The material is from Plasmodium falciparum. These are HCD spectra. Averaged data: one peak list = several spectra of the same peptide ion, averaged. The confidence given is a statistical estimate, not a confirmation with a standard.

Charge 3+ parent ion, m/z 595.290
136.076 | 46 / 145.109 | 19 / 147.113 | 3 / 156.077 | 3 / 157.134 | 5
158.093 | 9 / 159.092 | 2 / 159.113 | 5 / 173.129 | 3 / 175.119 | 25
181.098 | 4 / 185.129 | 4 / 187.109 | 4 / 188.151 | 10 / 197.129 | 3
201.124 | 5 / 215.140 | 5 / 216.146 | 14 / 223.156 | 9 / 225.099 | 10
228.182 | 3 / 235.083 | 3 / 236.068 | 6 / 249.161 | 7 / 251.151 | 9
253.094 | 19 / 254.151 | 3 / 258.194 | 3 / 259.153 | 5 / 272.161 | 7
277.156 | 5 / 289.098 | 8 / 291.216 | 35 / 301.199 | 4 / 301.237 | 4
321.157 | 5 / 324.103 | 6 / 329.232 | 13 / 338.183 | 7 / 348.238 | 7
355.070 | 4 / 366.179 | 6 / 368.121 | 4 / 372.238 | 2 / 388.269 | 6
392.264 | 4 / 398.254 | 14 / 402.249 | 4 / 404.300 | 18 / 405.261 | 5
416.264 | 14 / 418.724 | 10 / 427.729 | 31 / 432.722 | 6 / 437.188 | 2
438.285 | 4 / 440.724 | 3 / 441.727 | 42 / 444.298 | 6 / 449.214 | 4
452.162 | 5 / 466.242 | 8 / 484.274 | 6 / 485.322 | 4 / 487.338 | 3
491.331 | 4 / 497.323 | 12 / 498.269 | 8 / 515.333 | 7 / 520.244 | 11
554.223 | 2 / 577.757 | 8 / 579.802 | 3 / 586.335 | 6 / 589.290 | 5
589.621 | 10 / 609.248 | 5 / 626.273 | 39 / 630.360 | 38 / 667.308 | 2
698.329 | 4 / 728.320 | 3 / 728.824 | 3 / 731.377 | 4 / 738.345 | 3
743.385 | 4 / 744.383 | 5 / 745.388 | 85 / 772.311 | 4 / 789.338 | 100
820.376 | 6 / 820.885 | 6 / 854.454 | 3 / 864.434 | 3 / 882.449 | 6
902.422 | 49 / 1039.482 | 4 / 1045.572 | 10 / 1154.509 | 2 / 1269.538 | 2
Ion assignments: 175.119 [y1 +R]; 338.183 [y2 +Y]; 466.242 [y3 +Q]; 626.273 [y4 +C(cam)]; 789.338 [y5 +Y]; 902.422 [y6 +L]; 1039.482 [y7 +H]; 520.244 [y7++]; 1154.509 [y8 +D]; 577.757 [y8++]; 1269.538 [y9 +D]; 728.320 [y11++ +SV]; 216.146 [b1 +(itraq4)-A]; 329.232 [b2 +L]; 416.264 [b3 +S]; 515.333 [b4 +V]; 630.360 [b5 +D]; 745.388 [b6 +D]; 882.449 [b7 +H]; 441.727 [b7++]; 498.269 [b8++ +L]; 579.802 [b9++ +Y]; 158.093 [y1-NH3]; 321.157 [y2-NH3]; 449.214 [y3-NH3]; 609.248 [y4-NH3]; 772.311 [y5-NH3]; 398.254 [b3-H2O]; 497.323 [b4-H2O]; 864.434 [b7-H2O]; 432.722 [b7-H2O++]; 188.151 [a1]; 301.237 [a2]; 388.269 [a3]; 487.338 [a4]; 854.454 [a7]; 589.290 [parent-H2O+++]; 589.621 [parent-NH3+++]; 159.113 [internal SV-CO]; 173.129 [internal LS-CO]; 187.109 [internal SV]; 201.124 [internal LS]; 223.156 [internal HL-CO]; 225.099 [internal DH-CO]; 249.161 [internal LY-CO]; 251.151 [internal HL]; 253.094 [internal DH]; 277.156 [internal LY]; 289.098 [internal C(cam)Q]; 324.103 [internal YC(cam)]; 366.179 [internal DHL]; 368.121 [internal DDH]; 437.188 [internal LYC(cam)]; 452.162 [internal YC(cam)Q]; 136.076 [Imm-Y]; 145.109 [whole tag]; 728.824 [y11++ iso1]
Interpretation: (itraq4)-ALSVDDHLYC(cam)QYR
Est. probability: 0.99
PTMs: an iTRAQ 4-plex tag on the N-terminus and carbamidomethylation on C10 | Molecular formula: C75[13C]3H118N21[15N]O24S | Theoretical neutral mass: 1782.8481 Da | Cleavages seen: 12 of 12 | Order taken from the database: none